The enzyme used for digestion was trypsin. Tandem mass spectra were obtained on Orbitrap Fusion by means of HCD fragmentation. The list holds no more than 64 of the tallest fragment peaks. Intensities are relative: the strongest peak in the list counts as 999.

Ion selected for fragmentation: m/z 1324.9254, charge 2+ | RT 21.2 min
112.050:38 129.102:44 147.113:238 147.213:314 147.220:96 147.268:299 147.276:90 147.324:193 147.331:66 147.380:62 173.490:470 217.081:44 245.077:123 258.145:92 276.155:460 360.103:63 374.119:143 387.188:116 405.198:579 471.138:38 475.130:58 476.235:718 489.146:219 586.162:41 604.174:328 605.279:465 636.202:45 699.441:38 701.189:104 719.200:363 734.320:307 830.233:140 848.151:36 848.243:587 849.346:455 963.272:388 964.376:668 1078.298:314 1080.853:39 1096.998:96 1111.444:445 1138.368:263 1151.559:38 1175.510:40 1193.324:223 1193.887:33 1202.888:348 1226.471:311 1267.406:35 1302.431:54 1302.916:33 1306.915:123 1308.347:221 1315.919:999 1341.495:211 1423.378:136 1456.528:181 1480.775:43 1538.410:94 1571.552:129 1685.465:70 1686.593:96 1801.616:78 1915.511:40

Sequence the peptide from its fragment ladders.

The precursor at m/z 1324.9254 with charge 2+ has a neutral mass of 2647.836 Da.

Here is the y series, read from the C-terminus and starting from water plus a proton (19.018):
y1 147.113: +128.095 = K
y2 276.155: +129.042 = E
y3 405.198: +129.043 = E
y4 476.235: +71.037 = A
y5 605.279: +129.044 = E
y6 734.320: +129.041 = E
y7 849.346: +115.026 = D
y8 964.376: +115.030 = D
y9 1111.444: +147.068 = F
y10 1226.471: +115.027 = D
y11 1341.495: +115.024 = D
y12 1456.528: +115.033 = D
y13 1571.552: +115.024 = D
y15 1801.616: +230.064 = tentatively D + D
Whole peptide (MH+) minus the last y ion: 847.23 = a stretch of undetermined residues

The b series goes from the N-terminus, and its starting value is a proton (1.007):
b2 245.077: +244.070 = a gap, perhaps D + E, or M(+15.99) + P
b3 374.119: +129.042 = E
b4 489.146: +115.027 = D
b5 604.174: +115.028 = D
b6 719.200: +115.026 = D
b7 848.243: +129.043 = E
b8 963.272: +115.029 = D
b9 1078.298: +115.026 = D
b10 1193.324: +115.026 = D
b11 1308.347: +115.023 = D
b12 1423.378: +115.031 = D
b13 1538.410: +115.032 = D
b14 1685.465: +147.055 = F
b16 1915.511: +230.046 = tentatively D + D

So far the sequence reads <244.070>EDDDEDDDDDDFDDEEAEEK, with masses in place of the unread parts.

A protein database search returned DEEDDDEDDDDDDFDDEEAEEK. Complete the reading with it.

DE weighs 244.070, for the gap of 244.070.
Total: 2647.833 Da calculated, 2647.836 Da from the precursor.

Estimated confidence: secure
Peak annotations: 129.102 is y1-H2O, 147.113 is y1, 217.081 is a2, 245.077 is b2, 258.145 is y2-H2O, 276.155 is y2, 360.103 is internal EDD, 374.119 is b3, 387.188 is y3-H2O, 405.198 is y3, 471.138 is b4-H2O, 475.130 is internal EDDD, 476.235 is y4, 489.146 is b4, 586.162 is b5-H2O, 604.174 is b5, 605.279 is y5, 701.189 is b6-H2O, 719.200 is b6, 734.320 is y6, 830.233 is b7-H2O, 848.243 is b7, 849.346 is y7, 963.272 is b8, 964.376 is y8, 1078.298 is b9, 1080.853 is y18++, 1111.444 is y9, 1138.368 is y19++, 1193.324 is b10, 1193.887 is y20-H2O++, 1202.888 is y20++, 1226.471 is y10, 1267.406 is y21++, 1308.347 is b11, 1315.919 is p-H2O++, 1341.495 is y11, 1423.378 is b12, 1456.528 is y12, 1538.410 is b13, 1571.552 is y13, 1685.465 is b14, 1801.616 is y15, 1915.511 is b16